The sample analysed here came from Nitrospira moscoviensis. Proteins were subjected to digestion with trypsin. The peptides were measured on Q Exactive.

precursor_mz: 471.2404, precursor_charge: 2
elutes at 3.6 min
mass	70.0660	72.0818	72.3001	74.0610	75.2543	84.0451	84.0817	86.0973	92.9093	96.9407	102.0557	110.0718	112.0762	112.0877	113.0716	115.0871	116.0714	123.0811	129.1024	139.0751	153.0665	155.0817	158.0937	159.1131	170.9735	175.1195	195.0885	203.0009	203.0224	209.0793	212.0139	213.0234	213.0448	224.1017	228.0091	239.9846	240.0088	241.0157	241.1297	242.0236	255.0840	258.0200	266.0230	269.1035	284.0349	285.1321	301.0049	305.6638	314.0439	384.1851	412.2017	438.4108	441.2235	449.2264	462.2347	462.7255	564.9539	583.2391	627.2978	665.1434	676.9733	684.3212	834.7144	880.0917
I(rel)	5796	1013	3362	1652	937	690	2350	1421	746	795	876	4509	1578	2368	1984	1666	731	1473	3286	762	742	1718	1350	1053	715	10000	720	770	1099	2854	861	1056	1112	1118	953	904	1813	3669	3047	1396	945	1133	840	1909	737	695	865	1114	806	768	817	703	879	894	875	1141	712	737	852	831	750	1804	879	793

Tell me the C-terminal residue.
Arginine, i.e. R.

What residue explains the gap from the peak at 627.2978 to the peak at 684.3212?
The separation is 57.0234, consistent with glycine (G) at residue mass 57.0215.

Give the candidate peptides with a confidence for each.
* TRGWHER - 90%

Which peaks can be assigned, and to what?
y1 175.12 | imm H 110.07 | b2-NH3 241.13 | imm R-NH3 112.09 | y5 684.32 | a1 74.06 | y1-NH3 158.09 | parent-NH3++ 462.73 | y3 441.22 | imm E 102.06 | parent-H2O++ 462.23 | y4 627.30 | y6-NH3++ 412.20 | b6++ 384.19 | imm E-H2O 84.05

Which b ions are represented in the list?
b6.

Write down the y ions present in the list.
y1, y3, y4 and y5.

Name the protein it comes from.
Lipoprotein (NITMOv2_0584, A0A0K2G7W4), residues 98 to 104.

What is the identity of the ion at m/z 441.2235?
Ion y3 is the peak at m/z 441.2235: the last 3 residues (HER), charge 1+.